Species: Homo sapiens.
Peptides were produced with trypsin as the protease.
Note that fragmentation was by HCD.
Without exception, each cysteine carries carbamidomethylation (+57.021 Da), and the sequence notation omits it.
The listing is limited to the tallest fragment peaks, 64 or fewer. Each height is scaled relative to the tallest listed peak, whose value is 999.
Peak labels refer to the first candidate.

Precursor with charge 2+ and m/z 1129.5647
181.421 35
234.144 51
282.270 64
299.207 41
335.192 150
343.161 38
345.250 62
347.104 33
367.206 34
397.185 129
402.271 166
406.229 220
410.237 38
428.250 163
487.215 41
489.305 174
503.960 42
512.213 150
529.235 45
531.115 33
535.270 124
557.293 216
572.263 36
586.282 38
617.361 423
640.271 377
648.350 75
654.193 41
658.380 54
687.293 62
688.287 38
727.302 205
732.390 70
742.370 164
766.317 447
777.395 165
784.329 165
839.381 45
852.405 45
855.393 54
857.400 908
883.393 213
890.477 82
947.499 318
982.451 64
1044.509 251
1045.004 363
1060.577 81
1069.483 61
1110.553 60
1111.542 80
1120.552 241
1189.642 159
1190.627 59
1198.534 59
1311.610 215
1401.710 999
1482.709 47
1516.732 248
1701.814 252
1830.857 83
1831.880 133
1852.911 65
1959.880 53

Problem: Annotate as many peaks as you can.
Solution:
1401.710,y13
857.400,b8
1045.004,y19++ M+1
947.499,y9
1701.814,y16
1044.509,y19++
1516.732,y14
1120.552,p-H2O++
406.229,y4
557.293,b5
1311.610,b12
777.395,y7
742.370,b7
428.250,b4
1189.642,y11
335.192,y3
535.270,y5
1830.857,y17
890.477,y8
1060.577,y10
648.350,y6
1069.483,b10
1198.534,b11
1959.880,y18
234.144,y2
839.381,b8-H2O
299.207,b3
410.237,b4-H2O

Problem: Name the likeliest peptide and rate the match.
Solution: AVKEEGQDPDEIGIELEATSK [90%]

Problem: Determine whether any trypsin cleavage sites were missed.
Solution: 1 found, after K3.

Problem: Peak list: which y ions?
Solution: y2, y3, y4, y5, y6, y7, y8, y9, y10, y11, y13, y14, y16, y17, y18 and y19.

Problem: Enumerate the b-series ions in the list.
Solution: b3, b4, b5, b7, b8, b10, b11 and b12.